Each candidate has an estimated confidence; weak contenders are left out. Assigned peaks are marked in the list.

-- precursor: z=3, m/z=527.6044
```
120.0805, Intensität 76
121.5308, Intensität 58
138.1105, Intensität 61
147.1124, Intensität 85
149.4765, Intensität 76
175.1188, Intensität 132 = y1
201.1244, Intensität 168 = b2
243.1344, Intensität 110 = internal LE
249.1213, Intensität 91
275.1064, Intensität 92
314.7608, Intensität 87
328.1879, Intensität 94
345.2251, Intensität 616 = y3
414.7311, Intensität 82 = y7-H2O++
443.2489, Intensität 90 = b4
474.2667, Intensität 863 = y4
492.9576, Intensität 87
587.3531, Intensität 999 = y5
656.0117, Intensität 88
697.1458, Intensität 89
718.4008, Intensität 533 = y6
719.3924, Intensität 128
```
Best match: LSLEYEQMLEGLR - high, 99%
Theoretical neutral mass: 1579.7916 Da
Explained intensity: 76%
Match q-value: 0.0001
Protein match: General transcription and DNA repair factor IIH helicase subunit XPD (LOC113493797, A0A7E5VH90)
Residues: 281-293

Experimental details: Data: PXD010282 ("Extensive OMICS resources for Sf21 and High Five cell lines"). The study's record names Spodoptera frugiperda and Trichoplusia ni. The sample: strain: High Five; material: cells; extract: tryptic peptides, high pH reversed-phase prefractionated; method: MaxQuant Andromeda peak list, HCD FTMS. Protease: trypsin. Peaks come from MaxQuant's processed lists, in which most multiply charged fragments are given as 1+.